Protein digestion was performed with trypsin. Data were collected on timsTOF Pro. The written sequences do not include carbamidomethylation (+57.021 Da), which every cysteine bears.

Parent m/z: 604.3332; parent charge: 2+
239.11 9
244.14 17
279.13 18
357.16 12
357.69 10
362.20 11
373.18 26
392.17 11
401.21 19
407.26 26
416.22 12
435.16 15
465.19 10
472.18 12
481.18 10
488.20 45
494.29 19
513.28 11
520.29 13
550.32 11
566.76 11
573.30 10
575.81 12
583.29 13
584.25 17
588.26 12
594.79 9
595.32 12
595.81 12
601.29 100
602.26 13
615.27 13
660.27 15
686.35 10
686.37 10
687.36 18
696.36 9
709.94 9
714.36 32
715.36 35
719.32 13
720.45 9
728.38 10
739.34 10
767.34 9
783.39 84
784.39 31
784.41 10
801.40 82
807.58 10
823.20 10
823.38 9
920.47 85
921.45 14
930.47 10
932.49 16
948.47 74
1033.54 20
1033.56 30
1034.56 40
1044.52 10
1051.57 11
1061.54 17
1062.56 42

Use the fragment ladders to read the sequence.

Given a precursor m/z of 604.3332 and a charge of 2+, the neutral mass equals 1206.652 Da.

y ladder, starting at 19.018 for water plus a proton, read from the C-terminus:
y 407.26: +388.24 = an unresolved gap
y 494.29: +87.03 = S
y 720.45: +226.16 = maybe L/I + L/I
y 1051.57: +331.12 = an unresolved gap
Delta (MH+ - last y): 156.09 = R

Reading the b ions from the N-terminus, with a proton (1.007) as the start:
b2 244.14: +243.13 = a gap (could be D + K, or R + S, in either order)
b3 373.18: +129.04 = E
b4 488.20: +115.02 = D
b5 601.29: +113.09 = L/I
b6 714.36: +113.07 = L/I
b7 801.40: +87.04 = S
b8 948.47: +147.07 = F
b9 1061.54: +113.07 = L/I
The last b ion falls 128.11 short of MH+ minus water, which corresponds to K

From b 244.14, y 1051.57 and the neutral mass: 87.04 = S

The matching sequence is RSEDIISFIK, which has a calculated mass of 1206.661 Da. Telling L from I takes more than these masses.

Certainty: 0.99
Assigned peaks:
407.26 → y3
494.29 → y4
720.45 → y6
1051.57 → y9
244.14 → b2
373.18 → b3
488.20 → b4
601.29 → b5
714.36 → b6
357.69 → b6²⁺
801.40 → b7
401.21 → b7²⁺
948.47 → b8
1061.54 → b9
1033.56 → y9-H2O
583.29 → b5-H2O
584.25 → b5-NH3
696.36 → b6-H2O
783.39 → b7-H2O
784.39 → b7-NH3
930.47 → b8-H2O
1044.52 → b9-NH3
920.47 → a8
595.32 → prec-H2O²⁺
595.81 → prec-NH3²⁺